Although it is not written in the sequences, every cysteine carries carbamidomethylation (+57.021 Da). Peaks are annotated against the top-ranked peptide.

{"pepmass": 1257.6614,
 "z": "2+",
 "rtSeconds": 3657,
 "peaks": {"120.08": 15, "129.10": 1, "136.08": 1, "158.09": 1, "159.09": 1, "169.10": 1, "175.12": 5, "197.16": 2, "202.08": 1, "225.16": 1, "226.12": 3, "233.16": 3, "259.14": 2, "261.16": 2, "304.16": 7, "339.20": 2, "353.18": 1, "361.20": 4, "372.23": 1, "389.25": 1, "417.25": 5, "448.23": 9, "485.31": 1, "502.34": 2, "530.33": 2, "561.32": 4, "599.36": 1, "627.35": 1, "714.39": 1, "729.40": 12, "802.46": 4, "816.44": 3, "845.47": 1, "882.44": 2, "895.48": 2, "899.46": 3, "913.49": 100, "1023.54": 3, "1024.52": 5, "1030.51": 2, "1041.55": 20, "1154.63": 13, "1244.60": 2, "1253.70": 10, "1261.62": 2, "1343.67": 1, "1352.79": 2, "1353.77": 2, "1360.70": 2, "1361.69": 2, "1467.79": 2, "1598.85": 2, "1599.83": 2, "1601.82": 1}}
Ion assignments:
| m/z | ion |
|---|---|
| 175.12 | y1 |
| 361.20 | y2 |
| 448.23 | y3 |
| 561.32 | y4 |
| 729.40 | y6 |
| 816.44 | y7 |
| 913.49 | y8 |
| 1041.55 | y9 |
| 1154.63 | y10 |
| 1253.70 | y11 |
| 627.35 | y11++ |
| 1352.79 | y12 |
| 1467.79 | y13 |
| 1598.85 | y14 |
| 304.16 | b3 |
| 417.25 | b4 |
| 530.33 | b5 |
| 1261.62 | b12 |
| 1360.70 | b13 |
| 1601.82 | b15 |
| 158.09 | y1-NH3 |
| 895.48 | y8-H2O |
| 1023.54 | y9-H2O |
| 1024.52 | y9-NH3 |
| 714.39 | b7-NH3 |
| 899.46 | b9-NH3 |
| 1030.51 | b10-NH3 |
| 1244.60 | b12-NH3 |
| 1343.67 | b13-NH3 |
| 129.10 | a2 |
| 389.25 | a4 |
| 502.34 | a5 |
| 169.10 | int PA |
| 202.08 | int NS |
| 226.12 | int QP |
| 233.16 | int FL-CO |
| 261.16 | int FL |
| 339.20 | int LQP |
| 353.18 | int PSPA |
| 120.08 | immonium F |
| 159.09 | immonium W |
Rank 1: GVFLLNSNAMDVVLQPSPALSWR (99%)
Modified residues: none | Molecular formula: C114H180N30O32S | Intensity explained: 93% | Protein match: Lysosomal alpha-glucosidase (GAA, P10253) | Residues: 309-331 | Protein's organism: Homo sapiens

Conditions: The sample was sourced from Homo sapiens. Peptides were fragmented with HCD.